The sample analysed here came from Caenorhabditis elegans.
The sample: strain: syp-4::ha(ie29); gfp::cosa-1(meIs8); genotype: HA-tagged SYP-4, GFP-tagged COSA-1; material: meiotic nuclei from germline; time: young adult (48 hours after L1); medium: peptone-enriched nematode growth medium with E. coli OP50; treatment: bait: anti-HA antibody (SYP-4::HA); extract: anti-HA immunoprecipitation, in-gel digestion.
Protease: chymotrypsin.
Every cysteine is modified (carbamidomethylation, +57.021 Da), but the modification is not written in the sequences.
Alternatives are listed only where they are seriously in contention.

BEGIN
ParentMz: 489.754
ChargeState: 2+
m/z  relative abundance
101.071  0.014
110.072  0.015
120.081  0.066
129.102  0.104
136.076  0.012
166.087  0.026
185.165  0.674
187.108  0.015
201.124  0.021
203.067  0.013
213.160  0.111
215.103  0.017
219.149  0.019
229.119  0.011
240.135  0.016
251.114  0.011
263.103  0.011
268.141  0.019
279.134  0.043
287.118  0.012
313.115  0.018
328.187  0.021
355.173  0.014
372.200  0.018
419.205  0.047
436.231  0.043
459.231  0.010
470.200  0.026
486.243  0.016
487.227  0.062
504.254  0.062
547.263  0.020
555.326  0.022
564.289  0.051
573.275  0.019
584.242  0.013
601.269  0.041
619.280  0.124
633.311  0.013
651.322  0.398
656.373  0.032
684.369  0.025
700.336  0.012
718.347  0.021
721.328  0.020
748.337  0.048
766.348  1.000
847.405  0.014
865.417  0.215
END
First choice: LVDSQRNF (secure)
Modifications: none | Cleavages seen: 6 of 7 | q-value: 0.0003 | Source protein: Propionyl-CoA carboxylase alpha chain, mitochondrial (pcca-1, Q19842) | Taxon: Caenorhabditis elegans | Measured neutral mass: 977.493 Da
Labelled peaks: 766.35 = y6 | 185.17 = a2 | 651.32 = y5 | 865.42 = y7 | 213.16 = b2 | 120.08 = imm. F | 487.23 = internal DSQR | 564.29 = y4 | 748.34 = y6-H2O | 419.21 = y3-NH3 | 436.23 = y3 | 166.09 = y1 | 328.19 = b3 | 547.26 = y4-NH3 | 372.20 = internal SQR | 215.10 = internal VD | 486.24 = internal SQRN | 187.11 = internal VD-CO | 101.07 = imm. Q | 847.41 = y7-H2O | 203.07 = internal DS | 633.31 = y5-H2O | 263.10 = y2-NH3